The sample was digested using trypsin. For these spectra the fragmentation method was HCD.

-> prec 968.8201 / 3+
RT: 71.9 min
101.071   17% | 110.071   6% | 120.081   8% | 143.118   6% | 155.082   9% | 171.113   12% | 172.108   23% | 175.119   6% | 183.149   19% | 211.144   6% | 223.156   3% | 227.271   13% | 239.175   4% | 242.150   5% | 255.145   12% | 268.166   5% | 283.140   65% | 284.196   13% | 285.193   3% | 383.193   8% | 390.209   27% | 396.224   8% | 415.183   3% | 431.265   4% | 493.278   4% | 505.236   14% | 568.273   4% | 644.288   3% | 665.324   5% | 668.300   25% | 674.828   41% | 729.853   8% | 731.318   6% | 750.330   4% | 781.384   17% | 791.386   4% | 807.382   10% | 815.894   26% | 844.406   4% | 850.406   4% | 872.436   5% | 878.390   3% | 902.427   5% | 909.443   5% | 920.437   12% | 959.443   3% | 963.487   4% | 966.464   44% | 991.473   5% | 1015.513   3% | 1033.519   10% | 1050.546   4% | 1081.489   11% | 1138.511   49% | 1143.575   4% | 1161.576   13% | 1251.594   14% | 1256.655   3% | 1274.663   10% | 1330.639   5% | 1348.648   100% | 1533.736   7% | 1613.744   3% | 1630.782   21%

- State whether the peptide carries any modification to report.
  No modifications to list.

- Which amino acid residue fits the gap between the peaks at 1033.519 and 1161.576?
  It works out to 128.057, which fits glutamine (Q) (residue mass 128.059).

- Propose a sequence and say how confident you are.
  VALFSTGDELQLPGQPLGDGQIYDTNR [very strong, 99%]

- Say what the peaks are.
  101.071 is imm. Q, 120.081 is imm. F, 143.118 is a2, 155.082 is int(PG), 171.113 is b2, 175.119 is y1, 183.149 is int(LP-CO), 211.144 is int(LP), 242.150 is int(LQ), 268.166 is int(LPG), 283.140 is int(PGQ), 284.196 is b3, 383.193 is int(PLGD), 390.209 is y3, 396.224 is int(QLPG), 415.183 is int(GDEL), 431.265 is b4, 493.278 is int(PGQPL), 505.236 is y4, 568.273 is int(PLGDGQ), 668.300 is y5, 674.828 is y12 2+, 729.853 is y13-H2O 2+, 781.384 is y6, 791.386 is b8, 807.382 is y15-NH3 2+, 815.894 is y15 2+, 872.436 is y16 2+, 902.427 is b9-H2O, 909.443 is y7, 920.437 is b9, 966.464 is y8, 1015.513 is b10-H2O, 1033.519 is b10, 1081.489 is y9, 1138.511 is y10, 1161.576 is b11, 1251.594 is y11, 1256.655 is b12-H2O, 1274.663 is b12, 1330.639 is y12-H2O, 1348.648 is y12, 1533.736 is y14, 1613.744 is y15-NH3, 1630.782 is y15

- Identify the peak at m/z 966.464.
  The peak at m/z 966.464 comes from y8, that is, the last 8 residues (GQIYDTNR), charge 1+.

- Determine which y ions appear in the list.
  y1, y3, y4, y5, y6, y7, y8, y9, y10, y11, y12, y14, y15 and y16.